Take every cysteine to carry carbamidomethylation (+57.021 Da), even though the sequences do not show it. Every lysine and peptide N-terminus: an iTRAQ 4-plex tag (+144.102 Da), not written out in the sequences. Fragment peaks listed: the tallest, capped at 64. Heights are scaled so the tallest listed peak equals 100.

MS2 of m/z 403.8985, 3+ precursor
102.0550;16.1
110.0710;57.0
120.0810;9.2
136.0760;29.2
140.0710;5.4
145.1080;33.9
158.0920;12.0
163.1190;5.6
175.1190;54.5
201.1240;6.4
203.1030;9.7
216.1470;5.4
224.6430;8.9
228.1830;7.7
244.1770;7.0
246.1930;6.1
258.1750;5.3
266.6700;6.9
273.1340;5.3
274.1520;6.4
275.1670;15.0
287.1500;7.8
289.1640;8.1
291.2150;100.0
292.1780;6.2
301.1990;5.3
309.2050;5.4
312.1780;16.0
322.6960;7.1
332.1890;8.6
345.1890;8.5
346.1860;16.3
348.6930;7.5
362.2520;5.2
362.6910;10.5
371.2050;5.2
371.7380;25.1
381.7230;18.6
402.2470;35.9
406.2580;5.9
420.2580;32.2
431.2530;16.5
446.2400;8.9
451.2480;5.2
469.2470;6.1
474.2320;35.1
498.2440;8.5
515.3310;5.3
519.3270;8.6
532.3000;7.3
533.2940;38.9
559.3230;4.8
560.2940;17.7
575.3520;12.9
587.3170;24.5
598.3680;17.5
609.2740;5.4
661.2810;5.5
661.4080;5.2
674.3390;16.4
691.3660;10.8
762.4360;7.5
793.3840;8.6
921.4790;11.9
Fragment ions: 102.0550 imm E, 120.0810 imm F, 145.1080 intact tag, 224.6430 b2++, 289.1640 b3++, 291.2150 y1, 292.1780 b1, 346.1860 b4++, 402.2470 y2-H2O, 420.2580 y2, 431.2530 b2-NH3, 451.2480 y6-NH3++, 519.3270 y3, 560.2940 b3-NH3, 674.3390 b4-NH3, 691.3660 b4
Sequence: FRENVEK
Estimated probability: 99%
Calculated monoisotopic mass: 1208.6757 Da
Cleavages seen: 6 of 6
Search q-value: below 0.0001
Neutral mass: 1208.674 Da
Order not shown by the fragments: none

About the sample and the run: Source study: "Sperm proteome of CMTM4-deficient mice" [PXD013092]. Taxon: Mus musculus. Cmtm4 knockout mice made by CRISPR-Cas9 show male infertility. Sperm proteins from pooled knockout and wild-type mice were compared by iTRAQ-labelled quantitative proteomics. The protein sample was treated with trypsin for digestion. MS/MS acquired on Q Exactive.